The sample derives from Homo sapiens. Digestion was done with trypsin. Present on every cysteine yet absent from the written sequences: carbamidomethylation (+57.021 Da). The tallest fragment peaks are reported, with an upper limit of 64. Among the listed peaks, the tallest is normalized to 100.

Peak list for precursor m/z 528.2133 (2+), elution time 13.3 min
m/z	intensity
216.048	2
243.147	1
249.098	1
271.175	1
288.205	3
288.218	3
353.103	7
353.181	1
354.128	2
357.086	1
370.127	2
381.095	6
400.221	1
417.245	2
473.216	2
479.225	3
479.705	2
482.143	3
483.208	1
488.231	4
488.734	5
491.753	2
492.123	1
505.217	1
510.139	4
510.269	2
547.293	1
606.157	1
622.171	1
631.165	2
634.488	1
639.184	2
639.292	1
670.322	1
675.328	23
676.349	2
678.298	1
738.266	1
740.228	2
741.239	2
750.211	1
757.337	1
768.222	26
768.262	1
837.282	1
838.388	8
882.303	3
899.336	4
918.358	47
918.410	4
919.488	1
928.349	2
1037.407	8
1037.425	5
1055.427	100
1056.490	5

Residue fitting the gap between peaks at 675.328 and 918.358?
Gap 243.030: tyrosine (Y) with phosphorylation, residue mass 243.030.

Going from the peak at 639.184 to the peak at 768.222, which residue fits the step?
It works out to 129.038, which fits glutamate (E) (residue mass 129.043).

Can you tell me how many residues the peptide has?
A total of 7 residues.

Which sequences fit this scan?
{"HY(ph)EEELR": "almost certain"}

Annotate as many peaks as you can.
271.18 y2-NH3
288.21 y2
353.10 a2
381.10 b2
400.22 y3-NH3
417.25 y3
479.23 precursor-H3PO4++
482.14 a3
492.12 b3-H2O
510.14 b3
631.17 internal Y(ph)EEE
639.18 b4
675.33 y5
740.23 a5
750.21 b5-H2O
768.22 b5
918.36 y6

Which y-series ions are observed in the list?
y2, y3, y5 and y6.

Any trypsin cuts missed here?
There are none.

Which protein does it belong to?
Tonsoku-like protein (TONSL, Q96HA7), residues 374 to 380.